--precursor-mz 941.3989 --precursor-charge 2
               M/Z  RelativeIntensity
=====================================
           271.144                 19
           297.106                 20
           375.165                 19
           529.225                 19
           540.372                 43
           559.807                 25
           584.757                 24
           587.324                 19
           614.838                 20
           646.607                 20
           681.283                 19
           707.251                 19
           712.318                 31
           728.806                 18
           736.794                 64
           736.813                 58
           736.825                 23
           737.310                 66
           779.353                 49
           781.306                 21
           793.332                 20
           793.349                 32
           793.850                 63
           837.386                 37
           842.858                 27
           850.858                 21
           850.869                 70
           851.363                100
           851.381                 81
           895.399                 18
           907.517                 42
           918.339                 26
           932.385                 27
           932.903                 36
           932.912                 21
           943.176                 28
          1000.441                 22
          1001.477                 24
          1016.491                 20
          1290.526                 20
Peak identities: {"297.106": "y2 +DY", "837.386": "b6", "1000.441": "b7 +Y", "736.813": "b12++", "793.349": "b13++ +I", "850.858": "b14++ +D", "851.363": "y14-NH3++", "932.385": "precursor-H2O++", "737.310": "b12++ isotope"}
Potential peptides:
1) YPREYQYGDDQGIDY - fairly confident
Formula: C84H112N20O30
Mass error: -1.1 ppm
Bond coverage: 5 of 14
Organism: Mus musculus
Precursor neutral mass: 1880.783 Da

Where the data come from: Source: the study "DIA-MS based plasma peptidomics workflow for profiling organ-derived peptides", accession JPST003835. Sampled organism(s): Mus musculus. Sample conditions: material: kidney; extract: endogenous peptide extract. Which protease was used? None; the peptides were measured undigested. Spectra were acquired on timsTOF HT.